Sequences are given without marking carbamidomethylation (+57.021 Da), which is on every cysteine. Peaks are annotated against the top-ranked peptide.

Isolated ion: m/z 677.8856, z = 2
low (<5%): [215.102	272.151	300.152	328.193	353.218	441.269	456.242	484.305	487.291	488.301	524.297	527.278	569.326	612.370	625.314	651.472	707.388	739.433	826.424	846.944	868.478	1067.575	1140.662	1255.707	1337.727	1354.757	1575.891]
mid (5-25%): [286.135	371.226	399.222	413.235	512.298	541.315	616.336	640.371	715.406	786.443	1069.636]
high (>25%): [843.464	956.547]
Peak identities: 487.29 [y4+], 616.34 [y5+], 715.41 [y6+], 786.44 [y7+], 843.46 [y8+], 956.55 [y9+], 1069.64 [y10+], 1140.66 [y11+], 1255.71 [y12+], 215.10 [b2+], 286.14 [b3+], 399.22 [b4+], 512.30 [b5+], 569.33 [b6+], 640.37 [b7+], 739.43 [b8+], 868.48 [b9+], 1067.58 [b11+], 413.24 [y8-H2O++], 371.23 [a4+], 612.37 [a7+], 1354.76 [precursor+], 300.15 [int(DAL)]
Proposed peptide: VDALLGAVEQALR (confidence 0.99)
PTMs: none
Chemical formula: C59H103N17O19
Monoisotopic mass: 1353.7616 Da
Share of listed intensity explained: 90%
Cleavages seen: 10 of 12
Source protein: Mannitol-1-phosphate 5-dehydrogenase (PDIGIT_LOCUS10693, A0A9W4XR37)
Observed mass: 1353.757 Da

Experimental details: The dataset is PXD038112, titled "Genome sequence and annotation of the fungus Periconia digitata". Sampled organism(s): Periconia digitata. Recorded for this sample: strain: Y3 (CNCM I-4278); material: mycelium. Digestion: trypsin. Measurements were performed with timsTOF Pro as the instrument.